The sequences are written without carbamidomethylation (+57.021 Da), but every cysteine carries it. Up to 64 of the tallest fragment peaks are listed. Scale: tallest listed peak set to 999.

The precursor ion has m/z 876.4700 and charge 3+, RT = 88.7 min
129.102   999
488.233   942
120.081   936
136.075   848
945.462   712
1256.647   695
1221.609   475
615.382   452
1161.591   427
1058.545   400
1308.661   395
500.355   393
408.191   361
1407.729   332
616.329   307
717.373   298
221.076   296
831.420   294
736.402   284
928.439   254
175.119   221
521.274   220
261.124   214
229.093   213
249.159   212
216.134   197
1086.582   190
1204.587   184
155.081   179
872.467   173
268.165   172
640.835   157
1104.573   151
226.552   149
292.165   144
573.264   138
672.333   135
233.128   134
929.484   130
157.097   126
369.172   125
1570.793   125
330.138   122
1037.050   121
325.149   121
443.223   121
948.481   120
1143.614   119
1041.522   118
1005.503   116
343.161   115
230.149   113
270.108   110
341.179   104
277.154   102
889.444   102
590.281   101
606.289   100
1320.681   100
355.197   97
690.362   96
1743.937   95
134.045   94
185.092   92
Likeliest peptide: SPGTIVTDLPVYKPELLNLDEGTR
Confidence in the match: 0.90
PTMs: none | Monoisotopic mass: 2626.3854 Da | Cleavages seen: 7 of 23 | Precursor neutral mass: 2626.388 Da | Order not shown by the fragments: S1-P2, G3-T4, T7-L9, P10-K13, P14-T23
What each peak is: 136.075 (imm Y), 1256.647 (y_11), 175.119 (y_1), 1086.582 (y_19 2+), 872.467 (y_15 2+), 672.333 (y_6-H2O), 157.097 (a_2), 1037.050 (y_18 2+), 325.149 (b_4-H2O), 343.161 (b_4), 1743.937 (y_15), 185.092 (b_2)

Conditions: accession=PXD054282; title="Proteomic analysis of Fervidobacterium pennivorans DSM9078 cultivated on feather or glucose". This one is from Fervidobacterium pennivorans DSM 9078. Sample details: strain: DSM 9078; genome: CP003260. Proteolytic enzyme: trypsin. Data were collected on Orbitrap Exploris 480.